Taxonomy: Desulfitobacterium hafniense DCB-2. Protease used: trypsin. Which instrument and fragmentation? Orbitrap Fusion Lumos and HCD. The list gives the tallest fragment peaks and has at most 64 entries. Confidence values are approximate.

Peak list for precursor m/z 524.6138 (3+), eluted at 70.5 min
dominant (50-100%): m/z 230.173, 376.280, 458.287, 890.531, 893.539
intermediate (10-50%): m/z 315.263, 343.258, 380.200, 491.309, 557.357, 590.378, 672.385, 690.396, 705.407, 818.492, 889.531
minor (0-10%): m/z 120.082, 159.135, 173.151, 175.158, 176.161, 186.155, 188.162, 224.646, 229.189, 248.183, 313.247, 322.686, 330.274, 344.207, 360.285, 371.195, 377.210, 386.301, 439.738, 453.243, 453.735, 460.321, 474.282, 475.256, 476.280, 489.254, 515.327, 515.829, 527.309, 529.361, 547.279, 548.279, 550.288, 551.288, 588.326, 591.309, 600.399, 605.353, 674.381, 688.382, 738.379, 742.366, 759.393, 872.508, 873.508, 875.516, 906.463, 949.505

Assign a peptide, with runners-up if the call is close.
(tmt)-M(ox)VDFQTNDK(tmt)
Certainty: secure, 99%
Competing matches: none found

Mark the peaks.
120.08  Imm-F
230.17  intact tag
376.28  y1
377.21  b1
474.28  y2-NH3
476.28  b2
491.31  y2
527.31  b3-CH4SO
588.33  y3-NH3
591.31  b3
605.35  y3
674.38  b4-CH4SO
738.38  b4

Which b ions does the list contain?
b1, b2, b3 and b4.

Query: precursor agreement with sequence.
The m/z should be 524.6095 in theory, so the error is +8.2 ppm.